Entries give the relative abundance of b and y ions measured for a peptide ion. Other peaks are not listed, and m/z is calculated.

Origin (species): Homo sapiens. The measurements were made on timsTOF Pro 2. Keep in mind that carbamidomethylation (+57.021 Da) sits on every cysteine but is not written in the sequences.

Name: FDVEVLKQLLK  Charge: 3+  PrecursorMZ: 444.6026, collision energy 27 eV
263.103 = 242 b(2) / 315.221 = 1000 y(5)²⁺ / 421.297 = 893 y(7)²⁺ / 501.340 = 517 y(4) / 535.353 = 315 y(9)²⁺ /
592.866 = 933 y(10)²⁺ / 629.434 = 873 y(5) / 742.519 = 557 y(6) / 841.587 = 705 y(7) / 970.630 = 295 y(8)

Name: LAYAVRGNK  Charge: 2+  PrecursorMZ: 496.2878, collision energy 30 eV
318.177 = 216 y(3) / 348.192 = 291 b(3) / 474.278 = 232 y(4) / 573.347 = 353 y(5) / 644.384 = 360 y(6) /
674.398 = 83 b(6) / 731.420 = 103 b(7) / 807.447 = 1000 y(7) / 845.463 = 206 b(8) / 878.484 = 601 y(8)

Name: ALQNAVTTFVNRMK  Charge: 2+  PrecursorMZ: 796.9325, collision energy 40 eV
278.153 = 364 y(2) / 427.230 = 293 b(4) / 498.267 = 732 b(5) / 548.297 = 500 y(4) / 597.336 = 434 b(6) /
647.366 = 1000 y(5) / 698.383 = 369 b(7) / 794.434 = 672 y(6) / 799.431 = 399 b(8) / 895.482 = 252 y(7) /
996.530 = 449 y(8) / 1045.568 = 268 b(10) / 1095.598 = 460 y(9) / 1166.635 = 455 y(10) / 1280.678 = 298 y(11) /
1408.737 = 263 y(12)

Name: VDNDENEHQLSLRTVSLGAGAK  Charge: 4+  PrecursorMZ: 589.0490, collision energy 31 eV
215.103 = 413 b(2) / 218.150 = 362 y(2) / 275.171 = 369 y(3) / 329.146 = 365 b(3) / 346.208 = 174 y(4) /
403.230 = 328 y(5) / 444.173 = 358 b(4) / 480.285 = 389 y(10)²⁺ / 516.314 = 362 y(6) / 536.827 = 525 y(11)²⁺ /
580.343 = 1000 y(12)²⁺ / 603.346 = 553 y(7) / 636.885 = 338 y(13)²⁺ / 700.915 = 887 y(14)²⁺ / 702.414 = 181 y(8) /
769.444 = 768 y(15)²⁺ / 803.462 = 246 y(9) / 816.301 = 314 b(7) / 826.387 = 399 b(14)²⁺ / 833.965 = 454 y(16)²⁺ /
890.987 = 856 y(17)²⁺ / 953.360 = 410 b(8) / 955.508 = 297 y(18)²⁺ / 959.563 = 355 y(10) / 1004.490 = 369 b(18)²⁺ /
1013.022 = 283 y(19)²⁺ / 1072.647 = 218 y(11) / 1081.418 = 276 b(9) / 1159.679 = 389 y(12) / 1272.763 = 201 y(13)

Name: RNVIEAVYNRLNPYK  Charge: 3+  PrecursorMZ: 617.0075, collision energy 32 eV
310.176 = 364 y(2) / 342.195 = 294 b(6)²⁺ / 370.220 = 372 b(3) / 407.229 = 1000 y(3) / 452.754 = 252 y(7)²⁺ /
483.304 = 217 b(4) / 521.272 = 172 y(4) / 534.285 = 272 y(8)²⁺ / 608.333 = 209 b(10)²⁺ / 612.346 = 653 b(5) /
619.338 = 392 y(10)²⁺ / 634.356 = 232 y(5) / 664.875 = 327 b(11)²⁺ / 683.383 = 484 b(6) / 721.897 = 641 b(12)²⁺ /
770.423 = 272 b(13)²⁺ / 782.452 = 342 b(7) / 790.457 = 45 y(6) / 851.955 = 277 b(14)²⁺ / 904.500 = 192 y(7) /
1059.558 = 120 b(9) / 1067.563 = 100 y(8) / 1237.669 = 135 y(10) / 1366.711 = 165 y(11)

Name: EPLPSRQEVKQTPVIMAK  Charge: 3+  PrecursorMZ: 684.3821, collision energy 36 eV
227.103 = 583 b(2) / 380.225 = 661 y(7)²⁺ / 444.255 = 833 y(8)²⁺ / 518.775 = 967 b(9)²⁺ / 646.852 = 650 b(11)²⁺ /
680.373 = 978 b(6) / 686.387 = 439 y(12)²⁺ / 697.375 = 539 b(12)²⁺ / 759.443 = 317 y(7) / 764.437 = 567 y(13)²⁺ /
795.436 = 1000 b(14)²⁺ / 856.480 = 339 y(15)²⁺ / 913.022 = 378 y(16)²⁺ / 917.498 = 622 b(16)²⁺ / 953.017 = 800 b(17)²⁺ /
1292.696 = 361 b(11)

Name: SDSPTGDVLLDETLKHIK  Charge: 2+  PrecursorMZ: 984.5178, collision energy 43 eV
638.435 = 581 y(5) / 660.247 = 661 b(7) / 872.400 = 741 b(9) / 983.552 = 1000 y(8) / 985.484 = 857 b(10) /
1096.636 = 544 y(9) / 1209.720 = 482 y(10) / 1308.789 = 518 y(11) / 1571.780 = 179 b(15)

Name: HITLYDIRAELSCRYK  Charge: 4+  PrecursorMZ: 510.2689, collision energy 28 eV
352.198 = 447 b(3) / 357.174 = 899 y(5)²⁺ / 465.282 = 616 b(4) / 542.301 = 1000 b(9)²⁺ / 626.308 = 623 y(4) /
648.348 = 289 y(10)²⁺ / 705.862 = 698 y(11)²⁺ / 706.880 = 749 b(12)²⁺ / 713.340 = 535 y(5) / 743.372 = 503 b(6) /
787.393 = 723 y(12)²⁺ / 894.459 = 616 y(14)²⁺

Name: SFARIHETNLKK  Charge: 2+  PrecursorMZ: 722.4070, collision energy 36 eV
275.208 = 640 y(2) / 462.246 = 1000 b(4) / 502.335 = 206 y(4) / 575.330 = 676 b(5) / 712.389 = 676 b(6) /
841.432 = 750 b(7) / 869.484 = 515 y(7) / 982.568 = 581 y(8) / 1169.606 = 522 b(10)